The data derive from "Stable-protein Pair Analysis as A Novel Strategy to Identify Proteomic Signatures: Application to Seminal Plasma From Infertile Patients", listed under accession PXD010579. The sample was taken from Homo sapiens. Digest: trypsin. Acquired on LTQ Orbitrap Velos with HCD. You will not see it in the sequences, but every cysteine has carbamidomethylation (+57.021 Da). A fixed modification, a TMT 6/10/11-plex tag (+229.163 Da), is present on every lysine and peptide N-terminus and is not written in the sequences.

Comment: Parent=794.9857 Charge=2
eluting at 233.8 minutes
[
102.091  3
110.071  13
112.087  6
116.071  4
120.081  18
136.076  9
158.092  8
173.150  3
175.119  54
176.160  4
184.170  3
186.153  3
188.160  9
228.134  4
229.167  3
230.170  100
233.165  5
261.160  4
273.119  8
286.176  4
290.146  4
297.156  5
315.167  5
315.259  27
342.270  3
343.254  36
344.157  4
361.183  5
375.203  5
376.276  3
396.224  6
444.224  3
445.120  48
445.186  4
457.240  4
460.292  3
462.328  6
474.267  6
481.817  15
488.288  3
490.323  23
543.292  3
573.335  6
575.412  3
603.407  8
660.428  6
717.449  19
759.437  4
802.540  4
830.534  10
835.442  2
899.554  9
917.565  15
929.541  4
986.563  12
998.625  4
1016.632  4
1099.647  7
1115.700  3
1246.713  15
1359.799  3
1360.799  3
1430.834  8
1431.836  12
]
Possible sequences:
* IFLGGLSVVLADR | 99%
Chemical formula: C71[13C]4H126N17[15N]O19
Calculated mass: 1587.9551 Da
Precursor error: +1.1 ppm
Cleavages seen: 12 of 12
Order not shown by the fragments: none
Identified fragments:
  175.119 y1 +R
  290.146 y2 +D
  361.183 y3 +A
  474.267 y4 +L
  573.335 y5 +V
  759.437 y7 +SV
  929.541 y9 +GL
  986.563 y10 +G
  1099.647 y11 +L
  1246.713 y12 +F
  343.254 b1 +I
  490.323 b2 +F
  603.407 b3 +L
  660.428 b4 +G
  717.449 b5 +G
  830.534 b6 +L
  917.565 b7 +S
  1016.632 b8 +V
  1115.700 b9 +V
  158.092 y1-17
  273.119 y2-17
  344.157 y3-17
  457.240 y4-17
  899.554 b7-18
  998.625 b8-18
  315.259 a1
  462.328 a2
  575.412 a3
  802.540 a6
  228.134 internal LGG
  233.165 internal FL-28
  261.160 internal FL
  286.176 internal SVV
  315.167 internal GGLS
  375.203 internal FLGG
  112.087 imm(R-17)
  120.081 imm(F)
  230.170 cleaved tag